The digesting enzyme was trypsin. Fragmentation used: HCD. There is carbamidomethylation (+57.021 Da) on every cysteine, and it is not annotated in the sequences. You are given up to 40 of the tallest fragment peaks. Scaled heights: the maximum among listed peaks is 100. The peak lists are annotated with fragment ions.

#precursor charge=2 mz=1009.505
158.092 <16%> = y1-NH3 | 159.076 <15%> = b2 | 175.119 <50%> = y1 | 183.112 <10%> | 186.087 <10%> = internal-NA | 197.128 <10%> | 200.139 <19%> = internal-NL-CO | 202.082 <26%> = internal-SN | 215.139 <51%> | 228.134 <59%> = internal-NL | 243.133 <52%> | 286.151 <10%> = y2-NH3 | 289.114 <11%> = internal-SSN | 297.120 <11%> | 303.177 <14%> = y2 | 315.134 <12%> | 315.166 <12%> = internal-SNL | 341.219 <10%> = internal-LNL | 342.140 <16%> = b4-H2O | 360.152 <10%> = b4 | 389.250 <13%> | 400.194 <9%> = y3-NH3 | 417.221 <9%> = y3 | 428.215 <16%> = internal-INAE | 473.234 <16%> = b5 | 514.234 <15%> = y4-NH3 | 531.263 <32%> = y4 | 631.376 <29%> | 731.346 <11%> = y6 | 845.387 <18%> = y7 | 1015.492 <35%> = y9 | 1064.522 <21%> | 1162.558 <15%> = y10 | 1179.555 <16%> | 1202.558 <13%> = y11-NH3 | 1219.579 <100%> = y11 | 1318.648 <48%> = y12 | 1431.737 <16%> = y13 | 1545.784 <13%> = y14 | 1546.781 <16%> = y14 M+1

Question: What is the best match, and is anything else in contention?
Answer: ASSNLNLVGFGINAENNQR (prob. 99%)
Probably mixed in: EILEANGLDSSGSDLEITR, charge 2, m/z 1010.00; its peaks: b2 at 243.13 | y3 at 389.25 | y5 at 631.38 | y10 at 1064.52 | y11 at 1179.56